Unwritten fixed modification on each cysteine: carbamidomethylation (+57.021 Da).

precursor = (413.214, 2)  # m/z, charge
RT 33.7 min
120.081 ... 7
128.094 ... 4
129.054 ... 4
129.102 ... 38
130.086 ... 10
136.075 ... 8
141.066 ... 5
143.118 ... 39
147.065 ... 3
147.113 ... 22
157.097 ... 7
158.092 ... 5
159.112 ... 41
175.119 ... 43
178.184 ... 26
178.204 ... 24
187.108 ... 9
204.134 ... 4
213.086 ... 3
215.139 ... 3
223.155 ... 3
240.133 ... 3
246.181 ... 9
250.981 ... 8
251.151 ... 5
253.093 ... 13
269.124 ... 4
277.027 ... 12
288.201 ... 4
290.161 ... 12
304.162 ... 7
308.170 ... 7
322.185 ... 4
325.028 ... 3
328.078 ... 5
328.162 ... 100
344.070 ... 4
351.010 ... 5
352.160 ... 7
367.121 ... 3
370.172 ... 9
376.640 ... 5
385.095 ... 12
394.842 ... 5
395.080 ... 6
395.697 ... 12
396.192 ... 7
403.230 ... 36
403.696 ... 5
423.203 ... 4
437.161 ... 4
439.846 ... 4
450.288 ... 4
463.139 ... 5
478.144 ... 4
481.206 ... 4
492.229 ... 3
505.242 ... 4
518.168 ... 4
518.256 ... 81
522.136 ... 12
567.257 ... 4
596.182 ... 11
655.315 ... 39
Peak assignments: 328.162 y5^2+ | 518.256 y4 | 175.119 y1 | 655.315 y5 | 143.118 a2 | 403.230 y3 | 253.093 internal HD | 290.161 b3-H2O | 304.162 y2 | 352.160 internal HDV | 308.170 b3 | 158.092 y1-NH3 | 251.151 internal IH | 481.206 internal HDVE | 223.155 internal IH-CO
Candidate sequences:
1. GIHDVER [98%]
Mods: none; Elemental formula: C34H56N12O12; Monoisotopic mass: 824.4141 Da; Bonds covered: 5 of 6; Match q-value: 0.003; Source protein: Phosphatidylinositol 5-phosphate 4-kinase type-2 alpha (PIP4K2A, P48426); Position in protein: 279-285; Cleavage: one end was not made by the enzyme; Order not fixed by the main ion series: G1-I2

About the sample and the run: Origin (species): Homo sapiens. Conditions of this sample: material: hemodialysis membrane eluate; clinical group: end stage renal disease; treatment: hemodialysis; extract: chaotropic buffer elution; method: Orbitrap Fusion Lumos. Digested with trypsin. The technique used to fragment the peptides was HCD.